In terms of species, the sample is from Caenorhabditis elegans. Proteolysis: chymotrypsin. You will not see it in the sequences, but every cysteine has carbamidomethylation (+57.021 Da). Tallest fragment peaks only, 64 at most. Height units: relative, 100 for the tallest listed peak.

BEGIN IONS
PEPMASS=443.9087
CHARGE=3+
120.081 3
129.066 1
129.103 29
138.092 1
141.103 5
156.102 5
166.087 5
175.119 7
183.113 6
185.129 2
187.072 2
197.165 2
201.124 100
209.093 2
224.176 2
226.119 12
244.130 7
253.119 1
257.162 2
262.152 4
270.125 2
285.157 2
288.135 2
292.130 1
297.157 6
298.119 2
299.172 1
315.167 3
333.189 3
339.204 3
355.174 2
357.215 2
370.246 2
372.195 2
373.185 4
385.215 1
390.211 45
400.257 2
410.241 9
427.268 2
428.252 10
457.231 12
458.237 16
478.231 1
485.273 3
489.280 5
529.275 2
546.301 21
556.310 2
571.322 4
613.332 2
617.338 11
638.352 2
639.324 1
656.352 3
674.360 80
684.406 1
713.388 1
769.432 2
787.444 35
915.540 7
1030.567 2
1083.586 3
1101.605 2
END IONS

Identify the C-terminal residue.
Arginine [R].

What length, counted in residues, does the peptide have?
14 residues long.

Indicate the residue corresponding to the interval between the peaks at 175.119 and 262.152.
The gap amounts to 87.033; the matching residue is serine (S) at residue mass 87.032.

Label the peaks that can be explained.
129.066 = internal GA | 175.119 = y1+ | 185.129 = internal LA | 187.072 = internal AD | 201.124 = a2+ | 244.130 = internal DK | 262.152 = y2+ | 285.157 = internal GAGV | 299.172 = internal LGAG | 315.167 = internal ADK | 333.189 = y3+ | 357.215 = internal DKL | 370.246 = internal KLGA | 373.185 = y4-NH3+ | 390.211 = y4+ | 428.252 = internal LADK | 489.280 = y5+ | 529.275 = y6-NH3+ | 546.301 = y6+ | 617.338 = y7+ | 638.352 = b6-H2O+ | 674.360 = y8+ | 713.388 = b7+ | 769.432 = y9-H2O+ | 787.444 = y9+ | 915.540 = y10+ | 1030.567 = y11+ | 1083.586 = y12-H2O+ | 1101.605 = y12+

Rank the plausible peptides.
DLADKLGAGVGASR, 0.99